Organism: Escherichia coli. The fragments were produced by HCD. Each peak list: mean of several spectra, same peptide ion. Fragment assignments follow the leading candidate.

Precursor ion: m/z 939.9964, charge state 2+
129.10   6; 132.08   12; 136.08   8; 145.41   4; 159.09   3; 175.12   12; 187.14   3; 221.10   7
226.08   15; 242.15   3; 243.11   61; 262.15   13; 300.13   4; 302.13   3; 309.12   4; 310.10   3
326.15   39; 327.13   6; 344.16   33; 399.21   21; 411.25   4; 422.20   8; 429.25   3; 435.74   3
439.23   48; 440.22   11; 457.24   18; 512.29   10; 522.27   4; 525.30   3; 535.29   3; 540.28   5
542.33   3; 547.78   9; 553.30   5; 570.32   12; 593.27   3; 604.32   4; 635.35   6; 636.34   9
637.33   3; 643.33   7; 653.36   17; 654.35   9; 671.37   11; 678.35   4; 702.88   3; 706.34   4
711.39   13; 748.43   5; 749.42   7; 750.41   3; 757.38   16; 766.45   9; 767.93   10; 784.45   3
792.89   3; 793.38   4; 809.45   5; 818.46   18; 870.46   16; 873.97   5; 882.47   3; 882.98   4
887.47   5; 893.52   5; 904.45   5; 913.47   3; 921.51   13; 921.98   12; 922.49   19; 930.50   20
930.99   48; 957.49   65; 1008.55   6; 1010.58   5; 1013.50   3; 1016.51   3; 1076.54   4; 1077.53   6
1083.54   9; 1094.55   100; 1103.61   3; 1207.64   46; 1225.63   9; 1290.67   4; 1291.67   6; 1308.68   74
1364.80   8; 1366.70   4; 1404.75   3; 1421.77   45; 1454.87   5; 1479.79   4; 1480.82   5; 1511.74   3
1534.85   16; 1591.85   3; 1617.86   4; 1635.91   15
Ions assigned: y9 at 1094.55 | y11 at 1308.68 | y8 at 957.49 | TLHS internal at 439.23 | precursor-H2O++ at 930.99 | y10 at 1207.64 | y12 at 1421.77 | y3 at 399.21 | b8 at 922.49 | y14++ at 818.46 | y7 at 870.46 | y13 at 1534.85 | y6 at 757.38 | b2-H2O at 226.08 | y14 at 1635.91 | y2 at 262.15 | y12++ at 711.39 | y1 at 175.12 | y13++ at 767.93 | y4 at 512.29 | b6-H2O at 654.35 | y9++ at 547.78 | y5 at 643.33 | y9-NH3 at 1077.53 | y11-NH3 at 1291.67 | b3-H2O at 327.13 | b5-H2O at 553.30 | y15-NH3++ at 873.97 | y10++ at 604.32 | y9-H2O at 1076.54 | y15++ M+1 at 882.98 | y11-H2O at 1290.67 | b14 at 1617.86 | y15++ at 882.47 | y12-NH3 at 1404.75
Sequences that fit:
1) N[Deamidated]QTLLTLHSLNMLHSR | firm
PTMs: deamidation on N1; Chemical formula: C80H135N25O25S; Intensity explained: 58%; From protein: Lysine-sensitive aspartokinase 3 (lysC, P08660); Location: 307-322; Protein's organism: Escherichia coli; Order not fixed by the main ion series: none